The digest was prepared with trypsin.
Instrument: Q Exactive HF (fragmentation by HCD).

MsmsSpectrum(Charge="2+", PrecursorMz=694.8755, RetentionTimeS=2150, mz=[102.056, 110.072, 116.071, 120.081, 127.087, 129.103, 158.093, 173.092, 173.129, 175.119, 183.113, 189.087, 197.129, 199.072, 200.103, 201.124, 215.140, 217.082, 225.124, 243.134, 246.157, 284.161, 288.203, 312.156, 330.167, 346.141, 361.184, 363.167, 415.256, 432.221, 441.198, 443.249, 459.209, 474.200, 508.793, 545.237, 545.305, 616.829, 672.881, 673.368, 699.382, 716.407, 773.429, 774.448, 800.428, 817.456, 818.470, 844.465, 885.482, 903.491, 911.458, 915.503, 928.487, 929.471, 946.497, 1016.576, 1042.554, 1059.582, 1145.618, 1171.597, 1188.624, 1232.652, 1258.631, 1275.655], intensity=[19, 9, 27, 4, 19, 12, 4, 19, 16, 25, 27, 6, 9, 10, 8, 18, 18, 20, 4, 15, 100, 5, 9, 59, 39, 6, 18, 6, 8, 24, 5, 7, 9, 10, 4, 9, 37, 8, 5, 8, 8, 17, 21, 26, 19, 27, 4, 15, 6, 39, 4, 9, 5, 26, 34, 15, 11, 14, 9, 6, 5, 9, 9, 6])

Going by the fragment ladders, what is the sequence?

The precursor m/z of 694.8755 at charge 2+ translates to a neutral mass of 1387.736 Da.

y-ion ladder, read starting at the C-terminus, from H2O plus a proton (19.018):
y1 175.119: +156.101 = R
y2 246.157: +71.038 = A
y3 361.184: +115.027 = D
y4 432.221: +71.037 = A
y5 545.305: +113.084 = L/I
y6 716.407: +171.102 = K(+43.01)
y7 817.456: +101.049 = T
y8 946.497: +129.041 = E
y9 1059.582: +113.085 = L/I
y10 1188.624: +129.042 = E
y11 1275.655: +87.031 = S
Gap from the last y ion to MH+: 113.09 = L/I

b ladder, starting at 1.007 for a proton, read from the N-terminus:
b2 201.124: +200.117 = a gap (could be L/I + S, or T + V, in either order)
b3 330.167: +129.043 = E
b4 443.249: +113.082 = L/I

The matching sequence is ISEIETK[+43.0058]LADAR, which has a calculated mass of 1387.731 Da. Telling L from I takes more than these masses.

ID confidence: 90%
Peak identities:
246.157 y2
312.156 b3-18
330.167 b3
545.305 y5
946.497 y8
183.113 b2-18
817.456 y7
929.471 y8-17
175.119 y1
432.221 y4
217.082 int SE
102.056 immonium E
800.428 y7-17
201.124 b2
215.140 int EI-28
361.184 y3
716.407 y6
173.129 a2
243.134 int EI
1059.582 y9
1042.554 y9-17
199.072 int SE-18
1258.631 y11-17
459.209 int SEIE
699.382 y6-17
415.256 a4
443.249 b4
1171.597 y10-17
189.087 int SE-28
1275.655 y11
928.487 y8-18
1188.624 y10
225.124 int EI-18
158.093 y1-17